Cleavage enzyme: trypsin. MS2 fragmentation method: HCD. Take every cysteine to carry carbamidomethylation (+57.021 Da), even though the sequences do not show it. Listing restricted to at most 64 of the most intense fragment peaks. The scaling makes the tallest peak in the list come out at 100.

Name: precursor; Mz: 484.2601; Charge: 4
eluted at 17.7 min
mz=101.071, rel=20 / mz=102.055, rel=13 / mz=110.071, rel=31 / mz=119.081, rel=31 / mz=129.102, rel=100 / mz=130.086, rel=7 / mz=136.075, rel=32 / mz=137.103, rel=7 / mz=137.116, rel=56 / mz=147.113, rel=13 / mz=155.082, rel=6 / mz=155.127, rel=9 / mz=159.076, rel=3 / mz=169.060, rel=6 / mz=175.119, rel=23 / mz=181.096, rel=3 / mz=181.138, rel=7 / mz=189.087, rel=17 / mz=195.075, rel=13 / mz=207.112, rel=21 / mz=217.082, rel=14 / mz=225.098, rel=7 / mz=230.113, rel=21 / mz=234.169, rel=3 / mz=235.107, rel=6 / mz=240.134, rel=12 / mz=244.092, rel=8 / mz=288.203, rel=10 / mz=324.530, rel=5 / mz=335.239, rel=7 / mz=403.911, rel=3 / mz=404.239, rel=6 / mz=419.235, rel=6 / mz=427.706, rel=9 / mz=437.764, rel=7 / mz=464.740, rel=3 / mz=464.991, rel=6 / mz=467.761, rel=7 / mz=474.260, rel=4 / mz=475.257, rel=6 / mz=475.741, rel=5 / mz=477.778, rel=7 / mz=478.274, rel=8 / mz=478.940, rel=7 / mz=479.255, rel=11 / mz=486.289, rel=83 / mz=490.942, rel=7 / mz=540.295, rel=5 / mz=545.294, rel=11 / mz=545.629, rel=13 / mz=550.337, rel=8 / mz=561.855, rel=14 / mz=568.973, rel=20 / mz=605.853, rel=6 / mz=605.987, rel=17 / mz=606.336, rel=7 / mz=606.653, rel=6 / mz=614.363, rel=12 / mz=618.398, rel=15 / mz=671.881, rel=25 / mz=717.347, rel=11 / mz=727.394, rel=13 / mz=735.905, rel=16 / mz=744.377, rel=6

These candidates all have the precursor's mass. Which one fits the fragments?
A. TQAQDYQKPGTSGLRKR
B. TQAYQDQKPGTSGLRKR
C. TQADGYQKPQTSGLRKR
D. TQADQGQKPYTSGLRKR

B, i.e. TQAYQDQKPGTSGLRKR. The b and y ions that match come to 9 for A, 12 for B, 4 for C and 4 for D.

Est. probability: 99%
Identified fragments: immonium Q at 101.071; immonium Y at 136.075; y1 at 175.119; b2 at 230.113; y9+++ at 324.530; y8++ at 437.764; y9-NH3++ at 477.778; y9++ at 486.289; y13+++ at 490.942; y14+++ at 545.294; y14+++ isotope at 545.629; y10++ at 550.337; y15+++ at 568.973; y11-NH3++ at 605.853; y11++ at 614.363; y12++ at 671.881; y13-NH3++ at 727.394; y13++ at 735.905